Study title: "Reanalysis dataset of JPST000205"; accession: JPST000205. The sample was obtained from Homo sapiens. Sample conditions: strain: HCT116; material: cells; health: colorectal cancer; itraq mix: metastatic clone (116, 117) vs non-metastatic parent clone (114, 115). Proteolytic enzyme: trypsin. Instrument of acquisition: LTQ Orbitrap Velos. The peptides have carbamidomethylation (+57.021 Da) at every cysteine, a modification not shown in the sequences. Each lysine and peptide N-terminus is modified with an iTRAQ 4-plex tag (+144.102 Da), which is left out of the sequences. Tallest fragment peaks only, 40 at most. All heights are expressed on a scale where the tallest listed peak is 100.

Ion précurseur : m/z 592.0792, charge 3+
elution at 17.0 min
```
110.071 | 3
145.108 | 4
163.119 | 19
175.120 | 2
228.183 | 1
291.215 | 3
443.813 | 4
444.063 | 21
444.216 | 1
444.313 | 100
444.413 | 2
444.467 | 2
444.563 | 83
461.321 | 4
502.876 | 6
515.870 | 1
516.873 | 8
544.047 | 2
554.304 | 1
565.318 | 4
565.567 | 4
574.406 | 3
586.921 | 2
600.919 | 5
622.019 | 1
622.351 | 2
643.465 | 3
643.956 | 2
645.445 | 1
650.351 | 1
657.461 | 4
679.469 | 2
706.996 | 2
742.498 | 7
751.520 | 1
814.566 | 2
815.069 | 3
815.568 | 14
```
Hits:
1. KAKKPALVAK, probability 90%
Modified residues: only the fixed ones | Calculated monoisotopic mass: 1773.2173 Da | Precursor error: -0.9 ppm | Matched intensity: 13% | Order taken from the database: none
Assigned peaks:
```
110.071 | 3 "?"
145.108 | 4 "cleaved tag"
163.119 | 19 "?"
175.120 | 2 "?"
228.183 | 1 "?"
291.215 | 3 "y1"
443.813 | 4 "?"
444.063 | 21 "?"
444.216 | 1 "?"
444.313 | 100 "?"
444.413 | 2 "?"
444.467 | 2 "?"
444.563 | 83 "?"
461.321 | 4 "y3"
502.876 | 6 "?"
515.870 | 1 "?"
516.873 | 8 "b4^2"
544.047 | 2 "?"
554.304 | 1 "?"
565.318 | 4 "?"
565.567 | 4 "?"
574.406 | 3 "y4"
586.921 | 2 "?"
600.919 | 5 "b6^2"
622.019 | 1 "?"
622.351 | 2 "?"
643.465 | 3 "?"
643.956 | 2 "y8^2"
645.445 | 1 "y5"
650.351 | 1 "?"
657.461 | 4 "b7^2"
679.469 | 2 "y9^2"
706.996 | 2 "b8^2"
742.498 | 7 "y6"
751.520 | 1 "?"
814.566 | 2 "?"
815.069 | 3 "?"
815.568 | 14 "?"
```